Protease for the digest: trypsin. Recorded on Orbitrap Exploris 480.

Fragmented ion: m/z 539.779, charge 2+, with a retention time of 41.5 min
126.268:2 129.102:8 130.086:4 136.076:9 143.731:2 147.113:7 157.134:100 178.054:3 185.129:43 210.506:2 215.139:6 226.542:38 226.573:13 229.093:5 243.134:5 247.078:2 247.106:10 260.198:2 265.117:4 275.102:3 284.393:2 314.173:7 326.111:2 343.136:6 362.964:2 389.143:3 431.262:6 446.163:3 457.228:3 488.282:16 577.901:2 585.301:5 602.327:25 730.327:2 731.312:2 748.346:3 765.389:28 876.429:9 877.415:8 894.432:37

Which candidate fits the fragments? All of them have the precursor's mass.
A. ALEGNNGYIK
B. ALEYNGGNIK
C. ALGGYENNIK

ALEYNGGNIK, choice B. Matching b and y ions: 6 for A, 9 for B and 5 for C.

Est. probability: 99%
Fragment ions:
157.134  a2+
185.129  b2+
894.432  y8+
765.389  y7+
602.327  y6+
488.282  y5+
876.429  y8-H2O+
136.076  immonium Y
129.102  y1-H2O+
877.415  y8-NH3+
314.173  b3+
147.113  y1+
431.262  y4+
343.136  internal NGGN
215.139  internal LE-CO
585.301  y6-NH3+
229.093  internal NGG
243.134  internal LE
130.086  y1-NH3+
260.198  y2+